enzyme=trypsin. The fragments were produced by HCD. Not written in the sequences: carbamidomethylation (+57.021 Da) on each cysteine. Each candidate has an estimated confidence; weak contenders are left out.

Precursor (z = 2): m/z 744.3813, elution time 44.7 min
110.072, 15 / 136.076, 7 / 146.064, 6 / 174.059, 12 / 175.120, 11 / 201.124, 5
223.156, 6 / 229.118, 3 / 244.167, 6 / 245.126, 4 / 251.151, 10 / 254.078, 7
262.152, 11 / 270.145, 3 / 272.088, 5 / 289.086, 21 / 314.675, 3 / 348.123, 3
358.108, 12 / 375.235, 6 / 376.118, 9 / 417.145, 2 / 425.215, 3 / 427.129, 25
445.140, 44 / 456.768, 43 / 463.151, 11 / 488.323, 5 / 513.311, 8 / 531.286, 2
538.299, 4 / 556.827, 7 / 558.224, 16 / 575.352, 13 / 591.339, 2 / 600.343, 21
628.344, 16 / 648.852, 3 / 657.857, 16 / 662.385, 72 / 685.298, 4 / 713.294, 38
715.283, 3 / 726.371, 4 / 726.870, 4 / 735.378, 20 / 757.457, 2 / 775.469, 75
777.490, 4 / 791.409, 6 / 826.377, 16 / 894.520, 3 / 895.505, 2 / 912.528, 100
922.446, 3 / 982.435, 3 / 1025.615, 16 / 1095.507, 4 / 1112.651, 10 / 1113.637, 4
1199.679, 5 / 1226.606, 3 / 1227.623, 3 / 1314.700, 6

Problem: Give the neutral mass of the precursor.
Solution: Neutral mass: 1486.748 Da; formula: (m/z − 1.00728) × 2.

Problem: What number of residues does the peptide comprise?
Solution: 13 residues in total.

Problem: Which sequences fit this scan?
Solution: (ac)-MDSSIHLSSLISR
Probability: 99%
Lower-ranked matches: nothing close

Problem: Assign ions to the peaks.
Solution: 175.120 y1; 262.152 y2; 375.235 y3; 488.323 y4; 575.352 y5; 662.385 y6; 775.469 y7; 912.528 y8; 456.768 y8(2+); 1025.615 y9; 513.311 y9(2+); 1112.651 y10; 556.827 y10(2+); 1199.679 y11; 600.343 y11(2+); 1314.700 y12; 657.857 y12(2+); 174.059 b1; 289.086 b2; 376.118 b3; 463.151 b4; 713.294 b6; 826.377 b7; 1226.606 b11; 245.126 y2-NH3; 757.457 y7-H2O; 894.520 y8-H2O; 895.505 y8-NH3; 591.339 y11-H2O(2+); 648.852 y12-H2O(2+); 358.108 b3-H2O; 445.140 b4-H2O; 558.224 b5-H2O; 982.435 b9-H2O; 1095.507 b10-H2O; 146.064 a1; 348.123 a3; 685.298 a6; 735.378 precursor-H2O(2+); 201.124 int. SI; 223.156 int. IH-CO; 251.151 int. IH; 425.215 int. SSIH; 110.072 imm(H)

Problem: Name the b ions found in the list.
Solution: b1, b2, b3, b4, b6, b7 and b11.

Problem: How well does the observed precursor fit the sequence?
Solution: Computed m/z 744.3798, giving +2.1 ppm error.